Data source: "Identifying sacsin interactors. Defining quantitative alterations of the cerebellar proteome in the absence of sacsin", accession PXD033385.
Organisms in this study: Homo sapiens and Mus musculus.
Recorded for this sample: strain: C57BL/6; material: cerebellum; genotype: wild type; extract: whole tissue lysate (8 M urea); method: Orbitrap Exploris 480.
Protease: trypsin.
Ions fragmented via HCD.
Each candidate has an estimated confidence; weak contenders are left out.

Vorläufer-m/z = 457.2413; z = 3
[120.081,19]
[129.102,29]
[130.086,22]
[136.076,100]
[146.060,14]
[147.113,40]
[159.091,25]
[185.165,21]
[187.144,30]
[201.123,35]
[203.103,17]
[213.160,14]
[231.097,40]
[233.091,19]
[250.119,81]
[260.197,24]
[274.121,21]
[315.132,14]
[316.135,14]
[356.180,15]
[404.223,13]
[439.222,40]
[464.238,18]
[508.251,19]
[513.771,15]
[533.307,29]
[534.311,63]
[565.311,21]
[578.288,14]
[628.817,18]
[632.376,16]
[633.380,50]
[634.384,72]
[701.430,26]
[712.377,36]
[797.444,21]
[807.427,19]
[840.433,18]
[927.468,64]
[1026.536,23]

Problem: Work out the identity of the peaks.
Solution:
120.08	imm. F
129.10	y1-H2O
130.09	y1-NH3
147.11	y1
187.14	a2
464.24	y7^2
513.77	y8^2
565.31	y4
578.29	y9^2
628.82	y10^2
712.38	y5
840.43	y6
927.47	y7
1026.54	y8

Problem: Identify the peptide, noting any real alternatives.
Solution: LTEVSQFFRDK
Certainty: 0.99

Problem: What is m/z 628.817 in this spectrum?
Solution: The peak at m/z 628.817 is y10^2: the last 10 residues (TEVSQFFRDK), charge 2+.

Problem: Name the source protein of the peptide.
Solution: Ankyrin-3 (ANK3, Q12955, Homo sapiens), residues 2588 to 2598 (not unique: other genes encoding it, 1).